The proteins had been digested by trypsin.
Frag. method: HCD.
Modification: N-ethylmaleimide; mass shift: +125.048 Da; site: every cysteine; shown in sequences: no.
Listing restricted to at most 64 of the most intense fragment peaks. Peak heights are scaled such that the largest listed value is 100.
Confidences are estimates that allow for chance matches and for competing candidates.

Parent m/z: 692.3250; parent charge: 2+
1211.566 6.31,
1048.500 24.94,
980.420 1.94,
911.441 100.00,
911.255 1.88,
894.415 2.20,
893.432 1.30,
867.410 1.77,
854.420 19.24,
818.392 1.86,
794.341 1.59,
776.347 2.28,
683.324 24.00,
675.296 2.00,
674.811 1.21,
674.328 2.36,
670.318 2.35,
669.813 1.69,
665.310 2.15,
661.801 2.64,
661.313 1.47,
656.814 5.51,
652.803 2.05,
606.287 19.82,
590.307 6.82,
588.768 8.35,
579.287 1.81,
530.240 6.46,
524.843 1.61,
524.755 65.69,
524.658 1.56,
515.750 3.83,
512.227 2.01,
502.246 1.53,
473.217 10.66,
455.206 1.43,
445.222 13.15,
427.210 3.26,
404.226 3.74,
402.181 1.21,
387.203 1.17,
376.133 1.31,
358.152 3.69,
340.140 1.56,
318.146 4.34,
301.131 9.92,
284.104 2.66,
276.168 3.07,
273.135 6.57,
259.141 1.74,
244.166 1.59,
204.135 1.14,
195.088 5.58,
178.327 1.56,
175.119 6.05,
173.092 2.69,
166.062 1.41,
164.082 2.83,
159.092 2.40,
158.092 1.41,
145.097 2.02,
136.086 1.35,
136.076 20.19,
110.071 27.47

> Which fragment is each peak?
- 110.071: Imm-H
- 136.076: Imm-Y
- 145.097: a2
- 158.092: y1-NH3
- 159.092: Imm-W
- 173.092: b2
- 175.119: y1
- 195.088: HG internal
- 259.141: y2-NH3
- 273.135: YH-CO internal
- 276.168: y2
- 301.131: YH internal
- 318.146: b3-H2O
- 358.152: YHG internal
- 387.203: y3-NH3
- 402.181: TYH internal
- 404.226: y3
- 445.222: a4
- 455.206: b4-H2O
- 473.217: b4
- 502.246: a5
- 512.227: b5-H2O
- 515.750: y8-H2O²⁺
- 524.755: y8²⁺
- 530.240: b5
- 590.307: y4
- 606.287: y9²⁺
- 656.814: y10²⁺
- 674.328: y5-NH3
- 675.296: b6-H2O
- 683.324: precursor-H2O²⁺
- 776.347: b7-H2O
- 854.420: y6
- 893.432: y7-H2O
- 894.415: y7-NH3
- 911.441: y7
- 1048.500: y8
- 1211.566: y9

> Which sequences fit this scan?
ATYHGYTWQTR - 0.99

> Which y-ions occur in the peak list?
y1, y2, y3, y4, y6, y7, y8, y9 and y10.

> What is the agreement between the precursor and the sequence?
The calculated m/z is 692.3257, so the error is -0.9 ppm.